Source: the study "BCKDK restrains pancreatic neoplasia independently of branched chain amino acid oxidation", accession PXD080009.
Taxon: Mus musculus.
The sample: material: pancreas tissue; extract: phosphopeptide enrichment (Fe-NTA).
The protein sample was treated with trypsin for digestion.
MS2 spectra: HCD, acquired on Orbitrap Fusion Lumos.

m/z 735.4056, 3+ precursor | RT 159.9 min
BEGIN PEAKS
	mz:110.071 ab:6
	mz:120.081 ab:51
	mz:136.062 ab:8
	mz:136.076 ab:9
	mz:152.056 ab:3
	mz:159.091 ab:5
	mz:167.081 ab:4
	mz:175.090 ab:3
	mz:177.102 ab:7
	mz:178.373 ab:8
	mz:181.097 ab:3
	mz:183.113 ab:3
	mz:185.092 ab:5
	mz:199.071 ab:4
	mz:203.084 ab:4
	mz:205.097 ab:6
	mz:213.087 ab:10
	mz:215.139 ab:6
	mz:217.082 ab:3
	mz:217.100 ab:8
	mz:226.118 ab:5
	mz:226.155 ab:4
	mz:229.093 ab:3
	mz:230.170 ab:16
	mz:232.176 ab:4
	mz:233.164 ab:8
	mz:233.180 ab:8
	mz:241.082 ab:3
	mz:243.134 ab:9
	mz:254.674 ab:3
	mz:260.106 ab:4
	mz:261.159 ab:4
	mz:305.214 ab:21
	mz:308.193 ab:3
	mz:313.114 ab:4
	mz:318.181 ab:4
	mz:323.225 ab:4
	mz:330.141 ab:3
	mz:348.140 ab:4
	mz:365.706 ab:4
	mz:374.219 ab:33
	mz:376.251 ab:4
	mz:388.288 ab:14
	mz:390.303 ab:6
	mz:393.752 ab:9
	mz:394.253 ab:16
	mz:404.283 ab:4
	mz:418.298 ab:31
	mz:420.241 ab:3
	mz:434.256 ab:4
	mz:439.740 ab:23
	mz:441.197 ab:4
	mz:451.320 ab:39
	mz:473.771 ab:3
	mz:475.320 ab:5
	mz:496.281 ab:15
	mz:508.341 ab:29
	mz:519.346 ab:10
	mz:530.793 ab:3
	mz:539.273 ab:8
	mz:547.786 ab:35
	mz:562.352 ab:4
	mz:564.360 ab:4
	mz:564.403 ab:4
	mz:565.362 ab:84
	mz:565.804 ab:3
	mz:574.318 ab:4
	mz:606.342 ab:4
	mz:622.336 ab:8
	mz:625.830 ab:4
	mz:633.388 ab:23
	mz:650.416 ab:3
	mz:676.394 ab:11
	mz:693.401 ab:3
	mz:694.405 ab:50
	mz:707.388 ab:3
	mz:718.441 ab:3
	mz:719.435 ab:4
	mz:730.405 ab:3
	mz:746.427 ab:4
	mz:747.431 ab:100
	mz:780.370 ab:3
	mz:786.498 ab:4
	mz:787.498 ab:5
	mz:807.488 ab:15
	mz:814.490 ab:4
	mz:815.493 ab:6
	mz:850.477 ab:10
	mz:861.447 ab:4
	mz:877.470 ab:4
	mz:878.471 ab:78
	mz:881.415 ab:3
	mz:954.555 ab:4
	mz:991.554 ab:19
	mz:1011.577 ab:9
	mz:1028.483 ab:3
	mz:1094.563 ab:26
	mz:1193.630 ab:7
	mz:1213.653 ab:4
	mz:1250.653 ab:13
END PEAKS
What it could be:
* (tmtpro)-ITNNMICVGFLEGGK(tmtpro) (prob. 99%)
Modified residues: a TMTpro tag on the N-terminus and a TMTpro tag on K15 | Molecular formula: C85[13C]14H164N20[15N]4O27S2 | Mass error: -1.8 ppm | Backbone bonds with an ion: 14 of 14 | Observed mass: 2203.195 Da | Stretches of unproven order: none
Marked peaks:
  747.43 b4
  565.36 y3
  878.47 b5
  120.08 F immonium
  694.41 y4
  451.32 y1
  418.30 b1
  508.34 y2
  1094.56 b7
  633.39 b3
  305.21 cleaved tag
  991.55 b6
  807.49 y5
  1250.65 b9
  676.39 y4-H2O
  519.35 b2
  850.48 a5
  243.13 internal LE
  1011.58 y7
  217.10 internal IC
  233.16 internal FL-CO
  1193.63 b8
  177.10 internal GF-CO
  215.14 internal LE-CO
  205.10 internal GF
  390.30 a1
  261.16 internal FL
  719.44 a4
  260.11 internal CVG
  318.18 internal GFL
  954.56 y6
  348.14 internal MIC
  203.08 internal CV
  1213.65 y9
  861.45 b5-NH3
  229.09 internal NN
  175.09 internal CV-CO
  730.41 b4-NH3
  330.14 internal TNN
  254.67 y2^2+